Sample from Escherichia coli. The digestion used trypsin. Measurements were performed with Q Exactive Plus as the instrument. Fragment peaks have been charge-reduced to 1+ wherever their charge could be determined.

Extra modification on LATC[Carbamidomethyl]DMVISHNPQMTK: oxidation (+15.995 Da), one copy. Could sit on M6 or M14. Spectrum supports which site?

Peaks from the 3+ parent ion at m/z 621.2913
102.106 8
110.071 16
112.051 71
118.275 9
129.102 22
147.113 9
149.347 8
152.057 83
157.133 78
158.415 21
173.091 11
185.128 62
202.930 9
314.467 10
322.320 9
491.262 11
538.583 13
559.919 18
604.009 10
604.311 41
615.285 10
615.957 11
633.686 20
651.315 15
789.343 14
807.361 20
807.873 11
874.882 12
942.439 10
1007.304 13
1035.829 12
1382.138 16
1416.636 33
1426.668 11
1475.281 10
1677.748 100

ion(s): y5 at 604.311 and y8 at 942.439 | fits: M6 | does not fit: M14. With the modification at M6, the peptide reads LATC[Carbamidomethyl]DM[Oxidation]VISHNPQMTK.

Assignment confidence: very high
Annotation: 1677.748 y14, 157.133 a2, 185.128 b2, 604.311 y5, 1416.636 y12, 129.102 y1-H2O, 559.919 y14^3+, 110.071 imm. H, 651.315 y11^2+, 789.343 b7-H2O, 874.882 y15^2+, 807.873 b14^2+, 173.091 int. AT, 615.285 precursor-H2O^3+, 942.439 y8, 147.113 y1